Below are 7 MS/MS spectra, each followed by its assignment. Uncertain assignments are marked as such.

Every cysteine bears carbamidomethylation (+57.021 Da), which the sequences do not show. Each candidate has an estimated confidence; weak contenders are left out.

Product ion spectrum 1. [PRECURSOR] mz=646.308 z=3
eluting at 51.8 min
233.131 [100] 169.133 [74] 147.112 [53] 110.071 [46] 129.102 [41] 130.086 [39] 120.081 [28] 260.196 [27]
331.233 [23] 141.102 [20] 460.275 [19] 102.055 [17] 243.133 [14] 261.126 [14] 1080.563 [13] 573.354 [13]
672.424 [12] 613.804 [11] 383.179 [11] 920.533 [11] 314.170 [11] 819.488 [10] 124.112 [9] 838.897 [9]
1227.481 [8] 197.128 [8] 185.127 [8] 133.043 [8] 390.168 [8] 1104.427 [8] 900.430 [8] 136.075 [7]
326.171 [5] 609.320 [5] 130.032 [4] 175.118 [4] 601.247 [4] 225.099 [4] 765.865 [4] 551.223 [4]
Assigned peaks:
  147.112 y_1+
  260.196 y_2+
  331.233 y_3+
  460.275 y_4+
  573.354 y_5+
  672.424 y_6+
  819.488 y_7+
  920.533 y_8+
  1080.563 y_9+
  609.320 y_10++
  838.897 y_14++
  261.126 b_2+
  390.168 b_3+
  129.102 y_1-H2O+
  130.086 y_1-NH3+
  765.865 y_13-NH3++
  197.128 b_2-CH4SO+
  326.171 b_3-CH4SO+
  233.131 a_2+
  185.127 int AL
  225.099 int SH
  243.133 int IE
  314.170 int IEA
  102.055 imm. E
  110.071 imm. H
  120.081 imm. F
  133.043 imm. C(cam)
Best match: M[+15.9949]IEENSHCTFVIEALK, probability 99%

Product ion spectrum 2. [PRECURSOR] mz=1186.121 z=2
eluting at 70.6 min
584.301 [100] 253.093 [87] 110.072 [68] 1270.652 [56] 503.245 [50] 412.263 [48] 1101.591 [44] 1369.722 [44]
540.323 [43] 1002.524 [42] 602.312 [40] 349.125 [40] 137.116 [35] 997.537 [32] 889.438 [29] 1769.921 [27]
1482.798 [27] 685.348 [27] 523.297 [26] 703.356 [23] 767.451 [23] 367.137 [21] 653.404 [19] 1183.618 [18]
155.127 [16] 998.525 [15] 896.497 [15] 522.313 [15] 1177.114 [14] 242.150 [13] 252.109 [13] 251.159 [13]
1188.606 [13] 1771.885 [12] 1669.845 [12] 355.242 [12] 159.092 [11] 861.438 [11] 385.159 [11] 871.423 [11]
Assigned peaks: none made
Best match: unassigned

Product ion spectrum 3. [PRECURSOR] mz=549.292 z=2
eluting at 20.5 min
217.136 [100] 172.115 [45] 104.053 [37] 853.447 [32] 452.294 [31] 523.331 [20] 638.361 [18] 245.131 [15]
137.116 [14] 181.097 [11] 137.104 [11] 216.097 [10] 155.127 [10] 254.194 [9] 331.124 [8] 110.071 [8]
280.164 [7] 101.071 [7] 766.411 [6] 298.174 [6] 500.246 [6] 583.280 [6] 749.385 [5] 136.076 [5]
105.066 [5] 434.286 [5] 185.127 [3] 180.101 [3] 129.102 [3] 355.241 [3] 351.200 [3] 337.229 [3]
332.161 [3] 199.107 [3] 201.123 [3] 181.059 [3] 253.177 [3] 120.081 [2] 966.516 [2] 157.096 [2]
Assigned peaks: none made
Best match: unknown

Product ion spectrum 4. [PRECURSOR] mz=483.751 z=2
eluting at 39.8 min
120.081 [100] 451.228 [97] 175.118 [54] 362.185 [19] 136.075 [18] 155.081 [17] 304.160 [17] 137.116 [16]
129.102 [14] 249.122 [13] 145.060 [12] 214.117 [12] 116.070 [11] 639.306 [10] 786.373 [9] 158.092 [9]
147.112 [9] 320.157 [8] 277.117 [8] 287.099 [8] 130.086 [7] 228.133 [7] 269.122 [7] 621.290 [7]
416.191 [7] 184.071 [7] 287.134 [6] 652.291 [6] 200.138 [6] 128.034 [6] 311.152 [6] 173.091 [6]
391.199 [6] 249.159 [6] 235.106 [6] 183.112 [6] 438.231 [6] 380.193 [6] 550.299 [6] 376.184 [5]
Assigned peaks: none made
Best match: unknown

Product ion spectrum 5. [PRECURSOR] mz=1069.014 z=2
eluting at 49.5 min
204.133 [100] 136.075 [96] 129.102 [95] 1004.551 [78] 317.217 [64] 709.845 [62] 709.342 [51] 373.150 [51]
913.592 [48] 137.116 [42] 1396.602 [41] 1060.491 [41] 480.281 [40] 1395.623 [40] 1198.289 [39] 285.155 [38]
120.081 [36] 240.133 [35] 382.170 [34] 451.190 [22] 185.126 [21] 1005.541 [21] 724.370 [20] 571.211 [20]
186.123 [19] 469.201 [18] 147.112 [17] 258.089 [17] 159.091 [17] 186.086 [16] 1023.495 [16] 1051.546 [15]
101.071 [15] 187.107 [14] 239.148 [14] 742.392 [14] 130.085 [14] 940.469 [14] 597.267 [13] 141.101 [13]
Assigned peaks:
  147.112 y_1+
  204.133 y_2+
  317.217 y_3+
  480.281 y_4+
  1395.623 y_11+
  186.086 b_2+
  285.155 b_3+
  129.102 y_1-H2O+
  130.085 y_1-NH3+
  186.123 y_2-H2O+
  187.107 y_2-NH3+
  382.170 b_4-NH3+
  469.201 b_5-NH3+
  597.267 b_6-NH3+
  724.370 b_7-H2O+
  101.071 a_1+
  1060.491 parent-NH3++
  258.089 int PC
  120.081 imm. F
  136.075 imm. Y
Best match: QGVNSQKPCFFNSYYIGK, probability 90%

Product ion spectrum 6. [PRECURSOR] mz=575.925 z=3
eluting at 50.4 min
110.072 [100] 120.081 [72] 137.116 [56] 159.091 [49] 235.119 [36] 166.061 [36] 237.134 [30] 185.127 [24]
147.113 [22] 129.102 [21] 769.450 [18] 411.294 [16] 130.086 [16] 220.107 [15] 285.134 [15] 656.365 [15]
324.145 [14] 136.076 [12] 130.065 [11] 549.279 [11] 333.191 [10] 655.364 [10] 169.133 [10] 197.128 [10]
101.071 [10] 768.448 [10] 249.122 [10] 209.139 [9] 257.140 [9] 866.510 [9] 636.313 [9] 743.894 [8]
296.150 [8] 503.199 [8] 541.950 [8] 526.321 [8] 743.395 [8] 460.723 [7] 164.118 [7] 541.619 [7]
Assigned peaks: none made
Best match: unidentified

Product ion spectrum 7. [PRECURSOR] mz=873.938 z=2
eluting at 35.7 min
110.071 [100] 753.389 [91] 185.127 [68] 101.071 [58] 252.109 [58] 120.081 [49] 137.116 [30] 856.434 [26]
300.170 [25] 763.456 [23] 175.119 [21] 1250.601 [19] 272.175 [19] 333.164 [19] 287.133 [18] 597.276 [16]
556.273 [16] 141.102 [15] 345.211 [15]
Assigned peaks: none made
Best match: no peptide assigned

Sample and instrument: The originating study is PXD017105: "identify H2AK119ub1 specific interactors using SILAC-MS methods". Organism of origin: Homo sapiens. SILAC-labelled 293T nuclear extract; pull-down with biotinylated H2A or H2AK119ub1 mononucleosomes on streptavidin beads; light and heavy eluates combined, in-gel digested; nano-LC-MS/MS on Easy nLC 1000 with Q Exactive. Protease for the digest: trypsin. Fragmentation: HCD; instrument: Q Exactive.